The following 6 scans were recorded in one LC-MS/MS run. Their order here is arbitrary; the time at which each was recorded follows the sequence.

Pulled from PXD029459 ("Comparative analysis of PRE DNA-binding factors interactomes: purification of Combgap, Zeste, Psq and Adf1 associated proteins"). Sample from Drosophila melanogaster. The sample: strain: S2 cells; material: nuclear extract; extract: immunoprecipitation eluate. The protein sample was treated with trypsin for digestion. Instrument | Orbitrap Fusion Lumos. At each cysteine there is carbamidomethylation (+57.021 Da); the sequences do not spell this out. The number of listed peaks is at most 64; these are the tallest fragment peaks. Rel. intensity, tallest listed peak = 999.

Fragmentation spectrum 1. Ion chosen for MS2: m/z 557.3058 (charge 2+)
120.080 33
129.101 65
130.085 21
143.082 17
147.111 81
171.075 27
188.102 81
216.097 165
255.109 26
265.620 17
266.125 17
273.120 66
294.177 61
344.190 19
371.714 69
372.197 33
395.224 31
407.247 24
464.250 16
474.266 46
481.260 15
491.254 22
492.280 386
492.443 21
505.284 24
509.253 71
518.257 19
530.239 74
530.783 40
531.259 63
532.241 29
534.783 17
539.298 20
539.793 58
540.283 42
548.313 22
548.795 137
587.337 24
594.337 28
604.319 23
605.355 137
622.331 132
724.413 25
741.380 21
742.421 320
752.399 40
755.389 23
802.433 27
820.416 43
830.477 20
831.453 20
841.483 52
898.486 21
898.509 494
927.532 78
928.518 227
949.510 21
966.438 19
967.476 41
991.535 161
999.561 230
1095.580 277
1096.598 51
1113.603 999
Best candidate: NTGVHLPTFK
Reliability: 99%
Interpreted peaks:
  120.080 imm(F)
  129.101 y1-H2O
  130.085 y1-NH3
  147.111 y1
  188.102 a2
  216.097 b2
  255.109 b3-H2O
  273.120 b3
  294.177 y2
  371.714 y6²⁺
  395.224 y3
  474.266 y4-H2O
  492.280 y4
  509.253 b5
  548.795 p-NH3²⁺
  604.319 b6-H2O
  605.355 y5
  622.331 b6
  724.413 y6-H2O
  742.421 y6
  802.433 b8-H2O
  820.416 b8
  841.483 y7
  898.509 y8
  967.476 b9
  999.561 y9
  1113.603 p
Eluted at 36.7 min

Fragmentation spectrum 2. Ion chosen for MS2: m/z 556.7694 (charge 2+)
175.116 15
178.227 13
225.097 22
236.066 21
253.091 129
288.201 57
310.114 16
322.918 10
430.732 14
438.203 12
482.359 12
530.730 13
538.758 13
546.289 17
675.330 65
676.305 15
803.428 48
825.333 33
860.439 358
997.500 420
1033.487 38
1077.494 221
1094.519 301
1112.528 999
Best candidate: DHGKEEELR
Reliability: 99%
Interpreted peaks:
  175.116 y1
  225.097 a2
  253.091 b2
  288.201 y2
  310.114 b3
  430.732 y7²⁺
  438.203 b4
  546.289 y4
  675.330 y5
  803.428 y6
  825.333 b7
  860.439 y7
  997.500 y8
  1112.528 p
Eluted at 14.4 min

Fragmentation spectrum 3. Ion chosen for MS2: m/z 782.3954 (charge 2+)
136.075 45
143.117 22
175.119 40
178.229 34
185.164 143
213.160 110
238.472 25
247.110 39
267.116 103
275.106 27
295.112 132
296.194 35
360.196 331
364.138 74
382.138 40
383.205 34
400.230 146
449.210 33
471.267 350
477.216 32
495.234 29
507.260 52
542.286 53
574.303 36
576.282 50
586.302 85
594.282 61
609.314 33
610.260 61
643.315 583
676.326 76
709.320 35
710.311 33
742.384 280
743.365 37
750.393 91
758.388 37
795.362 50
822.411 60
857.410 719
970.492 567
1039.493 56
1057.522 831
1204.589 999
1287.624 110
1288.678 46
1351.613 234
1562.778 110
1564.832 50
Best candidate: LVM[Oxidation]FSIDVGDAPQR
Reliability: 99%
Interpreted peaks:
  175.119 y1
  185.164 a2
  213.160 b2
  247.110 int(VM[Oxidation])
  267.116 int(M[Oxidation]F-CO)
  295.112 int(M[Oxidation]F)
  296.194 b3-CH4SO
  360.196 b3
  383.205 y3-NH3
  400.230 y3
  471.267 y4
  507.260 b4
  576.282 b5-H2O
  586.302 y5
  594.282 y11-NH3²⁺
  643.315 y6
  676.326 y12²⁺
  742.384 y7
  750.393 p-CH4SO²⁺
  822.411 b7
  857.410 y8
  970.492 y9
  1057.522 y10
  1204.589 y11
  1287.624 y12-CH4SO
  1351.613 y12
Eluted at 53.2 min

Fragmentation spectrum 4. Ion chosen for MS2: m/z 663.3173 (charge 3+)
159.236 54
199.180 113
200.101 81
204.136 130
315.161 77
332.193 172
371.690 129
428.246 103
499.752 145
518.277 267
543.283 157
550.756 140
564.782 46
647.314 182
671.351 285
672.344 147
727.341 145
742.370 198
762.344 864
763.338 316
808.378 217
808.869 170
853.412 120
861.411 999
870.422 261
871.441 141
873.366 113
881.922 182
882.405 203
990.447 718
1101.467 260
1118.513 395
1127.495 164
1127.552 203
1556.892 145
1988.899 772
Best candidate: ADKLDQAQQEVDEWQGK
Reliability: 99%
Interpreted peaks:
  200.101 int(QA)
  204.136 y2
  315.161 b3
  332.193 y3
  371.690 b7²⁺
  428.246 b4
  499.752 b9²⁺
  518.277 y4
  543.283 b5
  550.756 y9-H2O²⁺
  647.314 y5
  742.370 b7
  762.344 y6
  853.412 b8-NH3
  861.411 y7
  870.422 b8
  990.447 y8
  1101.467 y9-NH3
  1118.513 y9
  1127.552 b10
Eluted at 39.0 min

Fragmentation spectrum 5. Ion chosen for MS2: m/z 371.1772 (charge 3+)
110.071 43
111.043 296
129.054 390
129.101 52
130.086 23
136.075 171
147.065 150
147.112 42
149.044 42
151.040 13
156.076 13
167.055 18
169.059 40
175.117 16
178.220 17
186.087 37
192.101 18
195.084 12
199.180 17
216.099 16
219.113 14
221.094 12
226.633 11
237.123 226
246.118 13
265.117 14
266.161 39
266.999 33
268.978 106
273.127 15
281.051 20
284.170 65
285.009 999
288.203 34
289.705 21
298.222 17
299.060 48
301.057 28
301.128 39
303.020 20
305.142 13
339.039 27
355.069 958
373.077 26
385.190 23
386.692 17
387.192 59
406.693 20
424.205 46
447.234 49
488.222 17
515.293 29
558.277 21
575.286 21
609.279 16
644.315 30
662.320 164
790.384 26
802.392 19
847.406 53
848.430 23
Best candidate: TYGQSQYHK
Reliability: 99%
Interpreted peaks:
  110.071 imm(H)
  129.101 y1-H2O
  130.086 y1-NH3
  136.075 imm(Y)
  147.112 y1
  237.123 a2
  265.117 b2
  266.161 y2-H2O
  284.170 y2
  386.692 y6-H2O²⁺
  424.205 y7²⁺
  447.234 y3
  575.286 y4
  644.315 y5-H2O
  662.320 y5
  790.384 y6
  847.406 y7
Eluted at 14.8 min

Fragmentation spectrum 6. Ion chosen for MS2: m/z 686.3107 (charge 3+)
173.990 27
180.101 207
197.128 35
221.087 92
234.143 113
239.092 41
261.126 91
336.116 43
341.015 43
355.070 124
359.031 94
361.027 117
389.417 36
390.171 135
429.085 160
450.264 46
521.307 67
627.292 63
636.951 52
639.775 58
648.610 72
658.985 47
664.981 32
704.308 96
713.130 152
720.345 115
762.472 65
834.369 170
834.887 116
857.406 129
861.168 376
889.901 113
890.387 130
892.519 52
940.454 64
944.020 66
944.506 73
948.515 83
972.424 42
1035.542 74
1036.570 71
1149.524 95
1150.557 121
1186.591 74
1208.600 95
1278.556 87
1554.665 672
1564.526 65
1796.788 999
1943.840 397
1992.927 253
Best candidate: IM[Oxidation]ELFEEYEHGQTAESK
Reliability: 99%
Interpreted peaks:
  197.128 b2-CH4SO
  234.143 y2
  261.126 b2
  390.171 b3
  639.775 y11²⁺
  648.610 y16³⁺
  704.308 y12²⁺
  720.345 y7
  834.369 y14²⁺
  857.406 y8
  889.901 y15-H2O²⁺
  890.387 b7-H2O
  972.424 y16²⁺
  1149.524 y10
  1278.556 y11
  1554.665 y13
  1796.788 y15
  1943.840 y16
Eluted at 41.4 min